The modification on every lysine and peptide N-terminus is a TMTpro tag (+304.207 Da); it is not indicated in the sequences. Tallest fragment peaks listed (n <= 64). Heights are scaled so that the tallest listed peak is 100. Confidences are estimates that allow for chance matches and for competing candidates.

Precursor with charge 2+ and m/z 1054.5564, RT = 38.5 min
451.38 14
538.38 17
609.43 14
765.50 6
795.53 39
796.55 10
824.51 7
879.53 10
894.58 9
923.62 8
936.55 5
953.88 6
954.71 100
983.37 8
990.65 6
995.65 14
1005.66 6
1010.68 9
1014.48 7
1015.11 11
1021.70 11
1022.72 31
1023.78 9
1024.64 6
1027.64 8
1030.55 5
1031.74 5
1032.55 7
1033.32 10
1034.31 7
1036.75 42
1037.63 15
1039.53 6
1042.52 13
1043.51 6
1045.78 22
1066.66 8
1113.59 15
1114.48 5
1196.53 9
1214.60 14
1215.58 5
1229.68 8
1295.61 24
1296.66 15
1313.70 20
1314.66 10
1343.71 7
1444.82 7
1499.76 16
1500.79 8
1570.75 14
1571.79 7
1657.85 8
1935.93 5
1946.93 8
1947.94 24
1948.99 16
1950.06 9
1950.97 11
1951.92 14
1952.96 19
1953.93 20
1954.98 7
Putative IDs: {"NNMTNYATVWASK": "almost certain"}
Modified residues: only the fixed ones
Formula: C81[13C]14H148N20[15N]4O27S
Monoisotopic mass: 2107.1018 Da
Error: -1.7 ppm
Explained intensity: 43%
Backbone bonds with an ion: 10 of 12
Taxon: Homo sapiens
Order taken from the database: N1-M3
Interpreted peaks: 451.38 -> y1, 538.38 -> y2, 609.43 -> y3, 765.50 -> b4, 795.53 -> y4, 796.55 -> y4 13C, 879.53 -> b5, 894.58 -> y5, 995.65 -> y6, 1014.48 -> a6, 1042.52 -> b6, 1043.51 -> b6 13C, 1045.78 -> prec-18^2+, 1066.66 -> y7, 1113.59 -> b7, 1114.48 -> b7 13C, 1196.53 -> b8-18, 1214.60 -> b8, 1215.58 -> b8 13C, 1229.68 -> y8, 1295.61 -> b9-18, 1313.70 -> b9, 1314.66 -> b9 13C, 1343.71 -> y9, 1444.82 -> y10, 1499.76 -> b10, 1500.79 -> b10 13C, 1570.75 -> b11, 1571.79 -> b11 13C, 1657.85 -> b12

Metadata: Source species: Homo sapiens. HEK293T cells were subjected to Torin1 treatment or withdrawal of single amino acids, and newly synthesized proteins were labelled with azidohomoalanine, enriched on streptavidin and quantified by TMTpro 16plex. Conditions of this sample: strain: HEK293T; material: cultured cells; extract: AHA-labelled newly synthesized proteins, streptavidin enrichment. The protein sample was treated with trypsin for digestion. MS2 spectra: CID, acquired on Orbitrap Fusion Lumos. Fragment masses are of low resolution, good to about 0.5 m/z.